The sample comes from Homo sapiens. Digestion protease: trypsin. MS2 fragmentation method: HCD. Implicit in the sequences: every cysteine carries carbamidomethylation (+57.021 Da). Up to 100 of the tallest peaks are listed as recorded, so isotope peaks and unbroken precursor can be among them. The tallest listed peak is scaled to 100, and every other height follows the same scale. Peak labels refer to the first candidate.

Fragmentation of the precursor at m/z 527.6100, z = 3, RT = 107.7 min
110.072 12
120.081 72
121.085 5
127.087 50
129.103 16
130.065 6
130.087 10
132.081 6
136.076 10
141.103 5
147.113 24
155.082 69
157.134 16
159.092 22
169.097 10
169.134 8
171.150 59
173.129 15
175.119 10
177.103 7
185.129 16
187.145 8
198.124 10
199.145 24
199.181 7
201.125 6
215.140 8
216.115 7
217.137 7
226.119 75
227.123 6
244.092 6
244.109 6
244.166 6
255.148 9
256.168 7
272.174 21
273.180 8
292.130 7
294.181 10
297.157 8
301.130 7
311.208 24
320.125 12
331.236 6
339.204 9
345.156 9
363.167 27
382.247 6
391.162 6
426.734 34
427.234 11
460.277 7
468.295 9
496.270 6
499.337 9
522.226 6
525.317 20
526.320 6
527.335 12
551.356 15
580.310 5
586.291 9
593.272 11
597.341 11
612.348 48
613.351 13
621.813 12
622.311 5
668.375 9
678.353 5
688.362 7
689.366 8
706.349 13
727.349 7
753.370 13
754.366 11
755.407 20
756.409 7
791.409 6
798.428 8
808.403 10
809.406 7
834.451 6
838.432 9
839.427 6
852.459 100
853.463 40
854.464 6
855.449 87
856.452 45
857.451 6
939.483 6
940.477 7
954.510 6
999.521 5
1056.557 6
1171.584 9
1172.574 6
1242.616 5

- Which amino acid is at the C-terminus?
  Lysine, written K.

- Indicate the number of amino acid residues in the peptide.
  Length: 16 residues.

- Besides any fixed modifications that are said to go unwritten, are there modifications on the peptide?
  Yes; deamidation on N6.

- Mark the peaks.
  * 147.113 = y1 +K
* 331.236 = y3 +AL
* 460.277 = y4 +E
* 597.341 = y5 +H
* 668.375 = y6 +A
* 755.407 = y7 +S
* 852.459 = y8 +P
* 426.734 = y8^2
* 999.521 = y9 +F
* 1056.557 = y10 +G
* 1171.584 = y11 +N[Deamidated]
* 586.291 = y11^2
* 1242.616 = y12 +A
* 621.813 = y12^2
* 678.353 = y13^2 +L
* 155.082 = b2 +GP
* 226.119 = b3 +A
* 339.204 = b4 +L
* 129.103 = y1-H2O
* 130.087 = y1-NH3
* 580.310 = y5-NH3
* 834.451 = y8-H2O
* 808.403 = b9-H2O
* 127.087 = a2
* 198.124 = a3
* 311.208 = a4
* 141.103 = internal PA-CO
* 157.134 = internal AL-CO
* 169.097 = internal PA
* 185.129 = internal AL
* 244.092 = internal AN[Deamidated]G
* 256.168 = internal ALA
* 320.125 = internal N[Deamidated]GF
* 391.162 = internal AN[Deamidated]GF
* 593.272 = internal PSAHEA
* 110.072 = H immonium
* 120.081 = F immonium
* 121.085 = F immonium isotope
* 227.123 = b3 isotope
* 427.234 = y8^2 isotope
* 622.311 = y12^2 isotope
* 756.409 = y7 isotope
* 809.406 = b9-H2O isotope
* 853.463 = y8 isotope
* 854.464 = y8 2nd isotope

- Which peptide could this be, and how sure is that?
  GPALAN[Deamidated]GFPSAHEALK
Confidence in the match: firm, 99%